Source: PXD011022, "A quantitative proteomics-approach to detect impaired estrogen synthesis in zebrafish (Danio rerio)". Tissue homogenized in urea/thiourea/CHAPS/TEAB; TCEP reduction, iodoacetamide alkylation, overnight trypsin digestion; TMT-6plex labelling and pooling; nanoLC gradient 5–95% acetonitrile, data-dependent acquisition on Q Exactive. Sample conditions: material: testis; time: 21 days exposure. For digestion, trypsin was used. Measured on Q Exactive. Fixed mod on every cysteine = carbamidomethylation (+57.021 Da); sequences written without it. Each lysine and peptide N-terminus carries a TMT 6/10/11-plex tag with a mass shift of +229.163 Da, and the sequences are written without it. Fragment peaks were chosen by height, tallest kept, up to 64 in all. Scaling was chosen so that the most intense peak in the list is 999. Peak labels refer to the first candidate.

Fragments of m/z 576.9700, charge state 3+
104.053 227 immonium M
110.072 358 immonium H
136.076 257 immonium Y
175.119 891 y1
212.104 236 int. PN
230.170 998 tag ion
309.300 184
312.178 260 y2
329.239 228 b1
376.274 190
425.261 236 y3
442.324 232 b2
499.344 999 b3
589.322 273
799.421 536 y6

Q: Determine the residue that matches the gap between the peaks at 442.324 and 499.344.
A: The distance between the peaks is 57.020, which fits the residue mass of glycine (G), 57.021.

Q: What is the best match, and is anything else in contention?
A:
1. VLGMANDPNYLHR, 0.99

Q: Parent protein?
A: Protein phosphatase 2, regulatory subunit A, beta a (ppp2r1ba, A5PMV7), residues 486 to 498.

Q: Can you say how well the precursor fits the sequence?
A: theoretical_mz=576.9733; error=-5.7 ppm.

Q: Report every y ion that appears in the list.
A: y1, y2, y3 and y6.

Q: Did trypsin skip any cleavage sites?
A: None were missed.